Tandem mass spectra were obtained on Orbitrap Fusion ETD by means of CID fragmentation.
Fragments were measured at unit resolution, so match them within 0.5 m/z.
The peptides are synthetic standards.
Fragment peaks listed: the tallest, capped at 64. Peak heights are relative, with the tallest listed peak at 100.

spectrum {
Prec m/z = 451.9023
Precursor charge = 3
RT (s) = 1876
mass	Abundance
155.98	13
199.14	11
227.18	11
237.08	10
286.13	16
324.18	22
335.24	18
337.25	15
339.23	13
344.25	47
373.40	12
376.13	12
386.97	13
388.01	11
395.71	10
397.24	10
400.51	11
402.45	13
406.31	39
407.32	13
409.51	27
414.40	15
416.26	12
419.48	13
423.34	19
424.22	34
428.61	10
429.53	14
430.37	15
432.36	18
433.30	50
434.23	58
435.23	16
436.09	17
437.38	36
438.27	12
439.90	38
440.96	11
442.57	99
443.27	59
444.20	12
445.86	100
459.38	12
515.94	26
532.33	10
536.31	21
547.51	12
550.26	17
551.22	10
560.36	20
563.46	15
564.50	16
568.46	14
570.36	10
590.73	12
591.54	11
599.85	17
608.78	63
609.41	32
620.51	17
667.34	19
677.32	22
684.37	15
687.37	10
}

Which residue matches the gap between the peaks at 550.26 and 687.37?
Difference 137.11, in line with histidine (H) (residue mass 137.06).

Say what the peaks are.
155.98	y1
227.18	y2
324.18	y3
344.25	b6 2+
406.31	y11 3+
437.38	y4
438.27	y4 isotope
445.86	prec-H2O 3+
459.38	y8 2+ or b8 2+
515.94	b9 2+
536.31	y5
550.26	b5
560.36	y10 2+
564.50	b10 2+
599.85	b11 2+
608.78	y11 2+
667.34	y6
687.37	b6

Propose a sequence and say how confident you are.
{"HPMALHMVLPAH": "near certain"}

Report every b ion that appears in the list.
b5, b6, b9, b10 and b11.

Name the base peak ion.
The signal at m/z 445.86 is annotated prec-H2O 3+: the whole peptide after loss of water.